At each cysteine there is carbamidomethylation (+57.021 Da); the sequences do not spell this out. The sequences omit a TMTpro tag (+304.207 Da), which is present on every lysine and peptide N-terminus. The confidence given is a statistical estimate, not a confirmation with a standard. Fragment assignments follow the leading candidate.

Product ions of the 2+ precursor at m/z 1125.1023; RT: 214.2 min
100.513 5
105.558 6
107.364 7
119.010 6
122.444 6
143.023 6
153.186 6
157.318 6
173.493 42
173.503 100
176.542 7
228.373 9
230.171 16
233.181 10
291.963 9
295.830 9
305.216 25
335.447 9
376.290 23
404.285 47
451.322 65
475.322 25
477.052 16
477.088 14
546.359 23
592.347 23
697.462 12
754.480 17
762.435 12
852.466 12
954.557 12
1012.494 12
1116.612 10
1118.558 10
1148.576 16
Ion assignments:
  451.32 y1
  697.46 y3
  754.48 y4
  954.56 y6
  404.29 b1
  475.32 b2
  546.36 b3
  762.44 b5
  1148.58 b8
  376.29 a1
  305.22 intact tag
Possible peptides:
1. VAASEEQEFAEGFVK - secure
Matched intensity: 44%; Backbone bonds with an ion: 9 of 14; Protein: Transcription factor JunD (Jund, P15066); Position in protein: 128-142; Observed mass: 2248.190 Da; Residues whose order the peaks leave open: S4-E5, E6-E8, A10-E11, F13-V14

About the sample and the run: The sample analysed here came from Mus musculus. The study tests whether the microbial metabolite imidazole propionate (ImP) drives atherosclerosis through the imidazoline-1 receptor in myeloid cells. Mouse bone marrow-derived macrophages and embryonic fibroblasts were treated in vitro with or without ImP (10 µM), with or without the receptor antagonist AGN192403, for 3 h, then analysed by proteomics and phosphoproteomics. Digestion was done with trypsin. Setup: Orbitrap Fusion, HCD.